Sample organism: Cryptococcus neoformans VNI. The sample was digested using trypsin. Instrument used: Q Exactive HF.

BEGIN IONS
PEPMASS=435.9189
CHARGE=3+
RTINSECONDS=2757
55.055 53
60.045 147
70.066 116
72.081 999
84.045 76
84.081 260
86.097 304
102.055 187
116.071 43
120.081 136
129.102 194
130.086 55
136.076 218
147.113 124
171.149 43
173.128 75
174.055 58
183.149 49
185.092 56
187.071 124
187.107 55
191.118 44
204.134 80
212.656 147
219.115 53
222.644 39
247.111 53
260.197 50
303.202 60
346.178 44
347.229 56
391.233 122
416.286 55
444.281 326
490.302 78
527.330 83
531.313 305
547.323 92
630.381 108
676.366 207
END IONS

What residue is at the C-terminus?
It is lysine (K).

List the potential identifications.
{"KYVVGEVSPSIK": "99%"}

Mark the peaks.
m/z 60.05: immonium S
m/z 70.07: immonium P
m/z 72.08: immonium V
m/z 84.05: immonium E-18
m/z 84.08: immonium K-17
m/z 86.10: immonium L/I
m/z 102.06: immonium E
m/z 129.10: y1-18
m/z 130.09: y1-17
m/z 136.08: immonium Y
m/z 147.11: y1
m/z 185.09: SP internal
m/z 187.07: GE internal
m/z 187.11: VS internal
m/z 222.64: y4^2+
m/z 260.20: y2
m/z 347.23: y3
m/z 391.23: b3
m/z 444.28: y4
m/z 490.30: b4
m/z 531.31: y5
m/z 547.32: b5
m/z 630.38: y6
m/z 676.37: b6

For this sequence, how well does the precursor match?
Theoretical m/z 435.9186; mass error +0.7 ppm.